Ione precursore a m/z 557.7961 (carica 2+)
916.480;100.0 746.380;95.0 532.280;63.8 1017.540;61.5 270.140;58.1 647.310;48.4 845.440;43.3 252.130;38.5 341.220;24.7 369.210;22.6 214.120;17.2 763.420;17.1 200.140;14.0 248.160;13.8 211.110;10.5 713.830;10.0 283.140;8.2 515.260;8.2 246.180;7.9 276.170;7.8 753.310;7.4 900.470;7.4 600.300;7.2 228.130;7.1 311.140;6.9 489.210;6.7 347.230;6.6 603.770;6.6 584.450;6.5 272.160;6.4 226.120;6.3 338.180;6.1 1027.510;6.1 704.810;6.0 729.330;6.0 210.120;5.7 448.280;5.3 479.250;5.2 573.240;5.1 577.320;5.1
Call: PTAVVDQQTR 99%
Modifications: none
Elemental formula: C46H79N15O17
Mass error: -0.2 ppm
Intensity explained: 70%
Residues whose order the peaks leave open: T9-R10
Peak labels: 252.130 -> b3-H2O | 270.140 -> b3 | 272.160 -> internal TAV | 276.170 -> y2 | 369.210 -> b4 | 515.260 -> y4-NH3 | 532.280 -> y4 | 647.310 -> y5 | 746.380 -> y6 | 845.440 -> y7 | 916.480 -> y8 | 1017.540 -> y9

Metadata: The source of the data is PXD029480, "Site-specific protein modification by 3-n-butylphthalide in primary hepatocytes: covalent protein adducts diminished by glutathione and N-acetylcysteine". This sample is of Rattus norvegicus origin. The proteins were cleaved with trypsin. The peptides were measured on Q Exactive HF-X.